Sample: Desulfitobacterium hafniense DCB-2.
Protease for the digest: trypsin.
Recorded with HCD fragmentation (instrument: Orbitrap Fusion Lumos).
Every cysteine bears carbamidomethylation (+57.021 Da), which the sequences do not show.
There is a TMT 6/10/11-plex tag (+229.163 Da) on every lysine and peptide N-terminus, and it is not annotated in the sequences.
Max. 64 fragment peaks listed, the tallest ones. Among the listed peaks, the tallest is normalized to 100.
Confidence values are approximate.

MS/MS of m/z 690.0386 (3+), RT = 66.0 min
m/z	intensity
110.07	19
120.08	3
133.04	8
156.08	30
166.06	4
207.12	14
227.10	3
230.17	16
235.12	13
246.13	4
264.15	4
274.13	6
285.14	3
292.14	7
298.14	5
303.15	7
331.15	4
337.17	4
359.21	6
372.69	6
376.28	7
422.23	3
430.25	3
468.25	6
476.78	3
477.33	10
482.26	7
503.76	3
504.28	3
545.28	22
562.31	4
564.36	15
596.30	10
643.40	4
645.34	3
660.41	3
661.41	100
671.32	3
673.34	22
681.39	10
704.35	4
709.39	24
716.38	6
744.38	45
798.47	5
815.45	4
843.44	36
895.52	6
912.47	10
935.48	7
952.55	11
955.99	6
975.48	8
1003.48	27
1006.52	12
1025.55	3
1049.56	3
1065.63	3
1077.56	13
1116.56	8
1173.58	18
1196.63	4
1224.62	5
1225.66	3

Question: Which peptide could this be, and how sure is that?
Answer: EADQAVCIGPHPSTK
Match probability: 99%
Runners-up: nothing close

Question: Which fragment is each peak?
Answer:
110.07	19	immonium H
120.08	3	n/a
133.04	8	immonium C(cam)
156.08	30	n/a
166.06	4	n/a
207.12	14	internal-PH-CO
227.10	3	n/a
230.17	16	tag ion
235.12	13	internal-PH
246.13	4	n/a
264.15	4	n/a
274.13	6	n/a
285.14	3	n/a
292.14	7	internal-GPH
298.14	5	n/a
303.15	7	n/a
331.15	4	internal-AVC
337.17	4	n/a
359.21	6	b1+
372.69	6	n/a
376.28	7	y1+
422.23	3	n/a
430.25	3	b2+
468.25	6	n/a
476.78	3	y7++
477.33	10	y2+
482.26	7	n/a
503.76	3	n/a
504.28	3	n/a
545.28	22	b3+
562.31	4	n/a
564.36	15	y3+
596.30	10	n/a
643.40	4	y4-H2O+
645.34	3	a4+
660.41	3	n/a
661.41	100	y4+
671.32	3	n/a
673.34	22	b4+
681.39	10	n/a
704.35	4	b11++
709.39	24	n/a
716.38	6	a5+
744.38	45	b5+
798.47	5	y5+
815.45	4	a6+
843.44	36	b6+
895.52	6	y6+
912.47	10	n/a
935.48	7	n/a
952.55	11	y7+
955.99	6	n/a
975.48	8	a7+
1003.48	27	b7+
1006.52	12	n/a
1025.55	3	n/a
1049.56	3	n/a
1065.63	3	y8+
1077.56	13	n/a
1116.56	8	b8+
1173.58	18	b9+
1196.63	4	n/a
1224.62	5	n/a
1225.66	3	y9+